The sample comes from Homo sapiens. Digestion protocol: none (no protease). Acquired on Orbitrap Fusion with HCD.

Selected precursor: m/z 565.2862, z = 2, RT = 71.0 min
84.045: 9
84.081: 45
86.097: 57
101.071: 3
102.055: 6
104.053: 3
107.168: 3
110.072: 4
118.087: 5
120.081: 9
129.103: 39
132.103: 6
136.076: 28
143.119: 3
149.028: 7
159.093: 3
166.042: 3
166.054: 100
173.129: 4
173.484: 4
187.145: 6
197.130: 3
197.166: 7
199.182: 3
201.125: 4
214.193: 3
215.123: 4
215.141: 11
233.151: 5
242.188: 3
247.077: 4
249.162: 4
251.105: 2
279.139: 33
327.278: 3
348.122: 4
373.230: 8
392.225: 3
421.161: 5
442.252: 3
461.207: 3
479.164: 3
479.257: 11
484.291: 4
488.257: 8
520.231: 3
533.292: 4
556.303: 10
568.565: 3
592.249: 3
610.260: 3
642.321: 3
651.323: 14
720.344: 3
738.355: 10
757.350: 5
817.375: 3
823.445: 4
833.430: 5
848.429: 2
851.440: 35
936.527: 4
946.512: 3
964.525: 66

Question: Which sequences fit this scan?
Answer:
* KIMDYSLLM[+15.9949] (99%)

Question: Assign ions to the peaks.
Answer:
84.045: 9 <?>
84.081: 45 <imm. K-NH3>
86.097: 57 <imm. L/I>
101.071: 3 <?>
102.055: 6 <y1-CH4SO>
104.053: 3 <imm. M>
107.168: 3 <?>
110.072: 4 <?>
118.087: 5 <?>
120.081: 9 <?>
129.103: 39 <?>
132.103: 6 <?>
136.076: 28 <imm. Y>
143.119: 3 <?>
149.028: 7 <?>
159.093: 3 <?>
166.042: 3 <?>
166.054: 100 <y1>
173.129: 4 <internal SL-CO>
173.484: 4 <?>
187.145: 6 <?>
197.130: 3 <?>
197.166: 7 <?>
199.182: 3 <?>
201.125: 4 <internal SL>
214.193: 3 <a2>
215.123: 4 <?>
215.141: 11 <y2-CH4SO>
233.151: 5 <?>
242.188: 3 <b2>
247.077: 4 <internal MD>
249.162: 4 <?>
251.105: 2 <internal YS>
279.139: 33 <y2>
327.278: 3 <?>
348.122: 4 <?>
373.230: 8 <b3>
392.225: 3 <y3>
421.161: 5 <?>
442.252: 3 <?>
461.207: 3 <?>
479.164: 3 <?>
479.257: 11 <y4>
484.291: 4 <?>
488.257: 8 <b4>
520.231: 3 <?>
533.292: 4 <parent-CH4SO++>
556.303: 10 <?>
568.565: 3 <?>
592.249: 3 <?>
610.260: 3 <?>
642.321: 3 <y5>
651.323: 14 <b5>
720.344: 3 <b6-H2O>
738.355: 10 <b6>
757.350: 5 <y6>
817.375: 3 <?>
823.445: 4 <a7>
833.430: 5 <b7-H2O>
848.429: 2 <?>
851.440: 35 <b7>
936.527: 4 <a8>
946.512: 3 <b8-H2O>
964.525: 66 <b8>

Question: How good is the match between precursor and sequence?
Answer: The theoretical value, m/z 565.2852, yields a relative error of +1.7 ppm.

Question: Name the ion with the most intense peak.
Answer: The signal at m/z 166.054 corresponds to y1, namely the last residue (M), charge 1+.

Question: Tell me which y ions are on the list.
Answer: y1, y2, y3, y4, y5 and y6.